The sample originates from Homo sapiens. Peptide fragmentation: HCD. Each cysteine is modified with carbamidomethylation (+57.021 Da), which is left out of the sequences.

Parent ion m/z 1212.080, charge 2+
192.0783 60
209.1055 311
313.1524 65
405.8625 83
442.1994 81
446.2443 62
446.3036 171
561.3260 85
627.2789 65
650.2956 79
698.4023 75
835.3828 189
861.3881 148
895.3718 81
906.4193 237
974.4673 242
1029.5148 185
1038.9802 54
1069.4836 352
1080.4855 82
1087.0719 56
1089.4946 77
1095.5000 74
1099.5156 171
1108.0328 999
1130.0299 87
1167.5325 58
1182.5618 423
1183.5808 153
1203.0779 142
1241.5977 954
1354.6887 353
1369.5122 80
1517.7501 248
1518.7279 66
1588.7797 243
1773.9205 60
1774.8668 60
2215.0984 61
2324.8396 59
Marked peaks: 446.3036 = y_4; 561.3260 = y_5; 1029.5148 = y_9; 1241.5977 = y_11; 1354.6887 = y_12; 1517.7501 = y_13; 1588.7797 = y_14; 1108.0328 = y_20++; 209.1055 = b_2; 650.2956 = b_6; 835.3828 = b_8; 906.4193 = b_9; 1069.4836 = b_10; 1182.5618 = b_11; 1038.9802 = b_19++; 1089.4946 = b_20++; 1099.5156 = y_20-NH3++; 1080.4855 = b_20-H2O++; 1130.0299 = b_21-H2O++; 1203.0779 = parent-H2O++; 313.1524 = int. PSQ; 442.1994 = int. PSQE; 627.2789 = int. PSQENA
Proposed peptide: AHPSQENAAYLPDMAEHDVTVK
Probability: 90%
Elemental formula: C104H159N29O36S
Calculated monoisotopic mass: 2422.1223 Da
Intensity explained: 79%
Backbone bonds with an ion: 11 of 21